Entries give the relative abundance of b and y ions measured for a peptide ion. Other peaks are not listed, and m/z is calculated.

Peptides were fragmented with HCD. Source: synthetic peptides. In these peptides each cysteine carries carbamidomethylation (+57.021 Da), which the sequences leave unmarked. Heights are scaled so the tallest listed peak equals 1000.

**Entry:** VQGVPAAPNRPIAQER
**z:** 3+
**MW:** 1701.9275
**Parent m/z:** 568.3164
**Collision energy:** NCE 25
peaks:
- 228.134 (130) = b_2;
- 285.156 (130) = b_3;
- 384.224 (80) = b_4;
- 540.799 (20) = y_9++;
- 611.836 (10) = y_11++;
- 660.363 (1000) = y_12++;
- 709.897 (20) = y_13++;
- 738.408 (520) = y_14++;
- 802.437 (30) = y_15++

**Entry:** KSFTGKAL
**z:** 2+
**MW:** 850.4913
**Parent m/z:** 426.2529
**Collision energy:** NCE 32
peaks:
- 132.102 (783) = y_1;
- 203.139 (739) = y_2;
- 216.134 (217) = b_2;
- 325.187 (87) = b_6++;
- 331.234 (348) = y_3;
- 360.706 (304) = b_7++;
- 363.203 (87) = b_3;
- 388.255 (435) = y_4;
- 464.250 (87) = b_4;
- 489.303 (522) = y_5;
- 521.272 (522) = b_5;
- 636.372 (478) = y_6;
- 649.367 (739) = b_6;
- 720.404 (174) = b_7;
- 723.404 (1000) = y_7

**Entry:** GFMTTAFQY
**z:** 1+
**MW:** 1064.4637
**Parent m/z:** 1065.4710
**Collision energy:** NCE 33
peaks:
- 182.081 (107) = y_1;
- 205.097 (1000) = b_2;
- 310.140 (929) = y_2;
- 336.138 (786) = b_3;
- 437.185 (786) = b_4;
- 457.208 (536) = y_3;
- 538.233 (250) = b_5;
- 609.270 (786) = b_6;
- 629.293 (36) = y_5;
- 756.339 (250) = b_7;
- 884.397 (71) = b_8

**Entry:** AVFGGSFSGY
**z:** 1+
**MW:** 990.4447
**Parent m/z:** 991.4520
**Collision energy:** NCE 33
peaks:
- 171.113 (550) = b_2;
- 182.081 (640) = y_1;
- 239.103 (520) = y_2;
- 318.181 (380) = b_3;
- 326.135 (1000) = y_3;
- 375.203 (200) = b_4;
- 432.224 (320) = b_5;
- 519.256 (670) = b_6;
- 560.235 (110) = y_5;
- 617.257 (90) = y_6;
- 666.325 (140) = b_7;
- 674.278 (220) = y_7;
- 753.357 (90) = b_8;
- 810.378 (50) = b_9;
- 821.346 (390) = y_8